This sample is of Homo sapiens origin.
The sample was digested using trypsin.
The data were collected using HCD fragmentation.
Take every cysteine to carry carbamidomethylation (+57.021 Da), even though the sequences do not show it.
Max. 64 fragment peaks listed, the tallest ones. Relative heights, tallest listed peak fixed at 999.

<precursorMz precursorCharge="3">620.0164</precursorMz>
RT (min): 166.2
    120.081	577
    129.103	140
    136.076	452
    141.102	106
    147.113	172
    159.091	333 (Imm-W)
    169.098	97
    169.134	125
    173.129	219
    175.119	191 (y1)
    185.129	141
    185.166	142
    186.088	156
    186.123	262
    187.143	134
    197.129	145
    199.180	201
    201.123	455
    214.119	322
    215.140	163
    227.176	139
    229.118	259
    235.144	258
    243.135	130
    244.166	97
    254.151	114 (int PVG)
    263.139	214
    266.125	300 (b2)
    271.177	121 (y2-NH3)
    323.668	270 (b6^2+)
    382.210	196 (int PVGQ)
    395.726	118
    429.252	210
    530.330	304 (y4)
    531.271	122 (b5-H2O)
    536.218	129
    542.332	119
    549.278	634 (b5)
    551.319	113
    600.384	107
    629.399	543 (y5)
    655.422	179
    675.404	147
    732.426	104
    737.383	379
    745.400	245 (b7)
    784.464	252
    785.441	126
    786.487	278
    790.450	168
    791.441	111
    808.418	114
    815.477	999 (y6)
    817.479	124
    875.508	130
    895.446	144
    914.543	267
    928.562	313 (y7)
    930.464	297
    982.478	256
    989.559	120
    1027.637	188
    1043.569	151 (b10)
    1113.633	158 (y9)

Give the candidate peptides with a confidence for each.
HQPSVPVGQLWVELLR
Confidence: almost certain
Other contenders: none

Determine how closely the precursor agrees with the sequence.
theoretical_mz=620.0160; error=+0.7 ppm.

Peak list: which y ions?
y1, y4, y5, y6, y7 and y9.

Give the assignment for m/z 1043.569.
m/z 1043.569 = b10; the first 10 residues (HQPSVPVGQL), charge 1+.

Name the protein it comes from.
Terminal uridylyltransferase 7 (TUT7, Q5VYS8), residues 545 to 560.